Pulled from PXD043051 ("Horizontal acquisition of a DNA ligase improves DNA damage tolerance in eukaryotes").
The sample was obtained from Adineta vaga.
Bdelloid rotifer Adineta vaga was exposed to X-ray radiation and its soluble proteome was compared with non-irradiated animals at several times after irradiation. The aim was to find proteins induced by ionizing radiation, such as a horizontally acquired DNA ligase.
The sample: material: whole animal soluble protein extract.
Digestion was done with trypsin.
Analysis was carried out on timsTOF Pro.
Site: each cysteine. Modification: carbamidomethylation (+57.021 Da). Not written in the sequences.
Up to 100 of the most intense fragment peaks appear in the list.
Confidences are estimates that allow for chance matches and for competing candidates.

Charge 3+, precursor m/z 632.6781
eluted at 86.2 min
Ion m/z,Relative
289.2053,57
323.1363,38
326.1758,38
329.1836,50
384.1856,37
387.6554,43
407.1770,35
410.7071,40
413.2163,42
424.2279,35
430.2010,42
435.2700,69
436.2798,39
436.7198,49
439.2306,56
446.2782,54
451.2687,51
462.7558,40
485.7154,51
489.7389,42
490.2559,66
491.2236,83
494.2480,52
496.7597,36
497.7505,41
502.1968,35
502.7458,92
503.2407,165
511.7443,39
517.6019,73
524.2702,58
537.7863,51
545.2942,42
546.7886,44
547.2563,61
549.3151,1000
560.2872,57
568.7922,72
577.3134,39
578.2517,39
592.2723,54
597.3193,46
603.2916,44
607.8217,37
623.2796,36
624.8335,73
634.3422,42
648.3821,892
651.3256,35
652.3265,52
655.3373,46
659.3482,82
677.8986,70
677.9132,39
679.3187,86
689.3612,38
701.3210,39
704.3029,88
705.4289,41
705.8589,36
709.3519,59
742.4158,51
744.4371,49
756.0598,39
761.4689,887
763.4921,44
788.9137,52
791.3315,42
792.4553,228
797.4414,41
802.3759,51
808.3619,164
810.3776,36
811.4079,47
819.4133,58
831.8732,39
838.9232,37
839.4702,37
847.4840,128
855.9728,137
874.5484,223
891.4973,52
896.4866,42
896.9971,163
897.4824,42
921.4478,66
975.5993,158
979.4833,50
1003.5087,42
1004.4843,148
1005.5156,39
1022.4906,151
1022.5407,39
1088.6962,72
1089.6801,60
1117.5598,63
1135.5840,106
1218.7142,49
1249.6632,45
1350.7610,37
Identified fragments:
648.3821 y6
761.4689 y7
874.5484 y8
975.5993 y9
1088.6962 y10
430.2010 b4
808.3619 b8
921.4478 b9
1022.4906 b10
1135.5840 b11
744.4371 y7-NH3
896.4866 y17-NH3++
791.3315 b8-NH3
1004.4843 b10-H2O
Likeliest peptide: SDLNFSSGLTILPGLSFK - good
Chemical formula: C87H138N20O27
Calculated monoisotopic mass: 1895.0040 Da
Precursor mass error: +4.4 ppm
Bonds covered: 6 of 17
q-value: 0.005
Observed mass: 1895.012 Da
Cleavage: one end was not made by the enzyme